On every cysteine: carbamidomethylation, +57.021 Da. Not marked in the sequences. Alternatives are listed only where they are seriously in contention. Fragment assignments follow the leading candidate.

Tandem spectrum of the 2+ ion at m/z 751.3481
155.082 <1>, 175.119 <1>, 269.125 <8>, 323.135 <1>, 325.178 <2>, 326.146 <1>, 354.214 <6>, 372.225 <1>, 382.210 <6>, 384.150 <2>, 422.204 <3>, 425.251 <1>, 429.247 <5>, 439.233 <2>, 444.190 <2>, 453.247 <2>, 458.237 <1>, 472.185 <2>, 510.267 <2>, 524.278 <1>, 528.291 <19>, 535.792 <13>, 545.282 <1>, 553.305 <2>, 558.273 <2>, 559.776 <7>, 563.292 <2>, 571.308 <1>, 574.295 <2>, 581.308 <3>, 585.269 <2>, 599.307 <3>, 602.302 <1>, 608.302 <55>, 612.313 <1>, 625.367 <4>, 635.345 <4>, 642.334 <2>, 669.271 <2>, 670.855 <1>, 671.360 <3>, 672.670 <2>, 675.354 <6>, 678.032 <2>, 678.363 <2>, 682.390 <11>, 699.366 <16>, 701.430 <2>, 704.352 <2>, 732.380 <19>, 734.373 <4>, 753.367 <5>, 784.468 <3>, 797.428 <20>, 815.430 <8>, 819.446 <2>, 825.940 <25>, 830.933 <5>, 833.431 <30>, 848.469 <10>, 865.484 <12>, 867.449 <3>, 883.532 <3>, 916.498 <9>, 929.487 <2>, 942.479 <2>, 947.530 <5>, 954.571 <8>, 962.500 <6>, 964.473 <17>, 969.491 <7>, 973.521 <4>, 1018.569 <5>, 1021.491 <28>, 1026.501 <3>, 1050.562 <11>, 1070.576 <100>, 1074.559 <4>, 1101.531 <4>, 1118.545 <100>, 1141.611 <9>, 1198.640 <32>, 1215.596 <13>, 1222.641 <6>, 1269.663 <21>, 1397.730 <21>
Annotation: 175.119 is y1 +R | 528.291 is y6 | 675.354 is y7 +F | 732.380 is y8 +G | 833.431 is y9 +T | 964.473 is y10 +M | 1021.491 is y11 +G | 1118.545 is y12 +P | 559.776 is y12(2+) | 1215.596 is y13 +P | 608.302 is y13(2+) | 384.150 is b5 | 669.271 is b8 +PGM | 444.190 is int PGMTG
Proposed sequence: GDGGPPGMTGFPGAAGR (secure, 99%)
Precursor error: +2.5 ppm
Share of listed intensity explained: 38%
Bonds covered: 9 of 16
From protein: Collagen alpha-2(I) chain (COL1A2, P08123)
Position in protein: 778-794
Species: Homo sapiens
Residues whose order the peaks leave open: G1-G4, P12-G16

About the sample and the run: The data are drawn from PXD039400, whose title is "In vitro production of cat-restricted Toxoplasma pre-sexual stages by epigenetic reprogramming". Species listed for the study: Homo sapiens and Toxoplasma gondii RH. Recorded for this sample: strain: RH AP2XII-1 mAID / AP2XI-2 mAID; material: infected human foreskin fibroblast cells; genotype: AP2XII-1 and AP2XI-2 conditional double knockdown (auxin-inducible degron); treatment: indole-3-acetic acid (AP2 depletion); time: 48 h; medium: DMEM with 10% fetal bovine serum. Digestion was done with trypsin. Spectra from Q Exactive HF.